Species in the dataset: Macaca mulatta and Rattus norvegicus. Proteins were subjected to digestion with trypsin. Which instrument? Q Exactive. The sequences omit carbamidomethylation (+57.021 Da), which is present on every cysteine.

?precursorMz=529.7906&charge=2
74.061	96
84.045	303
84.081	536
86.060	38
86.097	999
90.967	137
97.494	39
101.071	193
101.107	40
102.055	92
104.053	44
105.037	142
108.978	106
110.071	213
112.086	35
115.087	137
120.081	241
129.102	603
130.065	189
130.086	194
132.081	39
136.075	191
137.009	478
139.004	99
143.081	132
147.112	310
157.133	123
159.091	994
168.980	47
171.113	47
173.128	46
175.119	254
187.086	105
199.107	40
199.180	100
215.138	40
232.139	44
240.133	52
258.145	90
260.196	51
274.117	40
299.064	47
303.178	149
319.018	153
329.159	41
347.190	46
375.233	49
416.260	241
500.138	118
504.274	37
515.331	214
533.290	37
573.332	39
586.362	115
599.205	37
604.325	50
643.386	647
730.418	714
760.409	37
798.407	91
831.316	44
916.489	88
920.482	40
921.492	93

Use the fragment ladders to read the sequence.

With m/z 529.7906 and charge 2+, the precursor has a neutral mass of 1057.567 Da.

y-ion series, C-terminus onward, starting at 19.018 (water plus a proton):
y1 175.119: +156.101 = R
y2 232.139: +57.020 = G
y3 303.178: +71.039 = A
y4 416.260: +113.082 = L/I
y5 515.331: +99.071 = V
y6 586.362: +71.031 = A
y7 643.386: +57.024 = G
y8 730.418: +87.032 = S
y9 916.489: +186.071 = W
MH+ minus the last y ion: 142.08 = maybe A + A

Reading the b ions from the N-terminus, with a proton (1.007) as the start:
b2 143.081: +142.074 = maybe A + A
b3 329.159: +186.078 = W

Putting the steps together: (142.074 Da)WSGAVLAGR. This is not a full sequence. L = Leu or Ile.

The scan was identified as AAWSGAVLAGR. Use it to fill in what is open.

142.074: AA, 142.074 by calculation
Calculated mass 1057.567 Da; observed 1057.567 Da.

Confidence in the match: 99%
Fragment matches:
m/z 86.097: Imm-L/I
m/z 112.086: Imm-R-NH3
m/z 115.087: a2
m/z 143.081: b2
m/z 159.091: Imm-W
m/z 171.113: internal AV
m/z 175.119: y1
m/z 232.139: y2
m/z 274.117: internal WS
m/z 303.178: y3
m/z 329.159: b3
m/z 416.260: y4
m/z 515.331: y5
m/z 586.362: y6
m/z 643.386: y7
m/z 730.418: y8
m/z 916.489: y9